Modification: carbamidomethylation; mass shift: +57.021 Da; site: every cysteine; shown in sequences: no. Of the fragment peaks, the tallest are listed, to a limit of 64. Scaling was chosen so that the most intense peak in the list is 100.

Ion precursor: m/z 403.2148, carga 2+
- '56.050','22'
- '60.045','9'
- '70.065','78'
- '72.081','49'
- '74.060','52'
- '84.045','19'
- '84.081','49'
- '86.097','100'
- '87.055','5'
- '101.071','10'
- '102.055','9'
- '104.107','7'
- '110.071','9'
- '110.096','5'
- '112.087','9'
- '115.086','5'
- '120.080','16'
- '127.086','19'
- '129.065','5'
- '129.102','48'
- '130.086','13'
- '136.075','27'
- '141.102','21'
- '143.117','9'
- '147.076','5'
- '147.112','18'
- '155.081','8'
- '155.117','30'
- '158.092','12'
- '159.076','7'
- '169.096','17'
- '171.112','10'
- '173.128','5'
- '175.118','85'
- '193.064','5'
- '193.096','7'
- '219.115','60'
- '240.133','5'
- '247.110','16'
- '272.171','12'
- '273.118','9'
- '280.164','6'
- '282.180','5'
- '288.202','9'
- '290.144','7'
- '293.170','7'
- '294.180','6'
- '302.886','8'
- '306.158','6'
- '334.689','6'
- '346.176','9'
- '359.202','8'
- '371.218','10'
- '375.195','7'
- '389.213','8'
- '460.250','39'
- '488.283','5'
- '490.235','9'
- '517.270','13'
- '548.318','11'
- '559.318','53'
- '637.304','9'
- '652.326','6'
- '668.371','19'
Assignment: M[Oxidation]VVAVDR
Estimated confidence: almost certain
Elemental formula: C33H60N10O11S
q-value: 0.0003
From protein: Myosin light chain kinase 3 (Mylk3, Q3UIZ8)
Residues: 120-126
Species: Mus musculus
Observed mass: 804.415 Da
Order taken from the database: M1-V2
Ions assigned: y1 = 175.118, a2 = 219.115, y5 = 559.318, imm V = 72.081, y4 = 460.250, b2 = 247.110, y1-NH3 = 158.092, parent-CH4SO(2+) = 371.218, imm R-NH3 = 112.087, y2-NH3 = 273.118, b3 = 346.176, y3 = 389.213, y2 = 290.144, y5(2+) = 280.164, b3-CH4SO = 282.180

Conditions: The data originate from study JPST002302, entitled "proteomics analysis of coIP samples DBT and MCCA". Origin (species): Mus musculus. Co-immunoprecipitation proteomics from mouse hearts to examine interaction partners of BCKDH complex component DBT and of MCCA in wild type versus mitolnc-deficient mice. Specific antibody pull-downs are compared with IgG control pull-downs, with three biological replicates per group, each analysed as several runs. Cleaved with trypsin. Spectra were acquired by HCD fragmentation; the instrument was Q Exactive.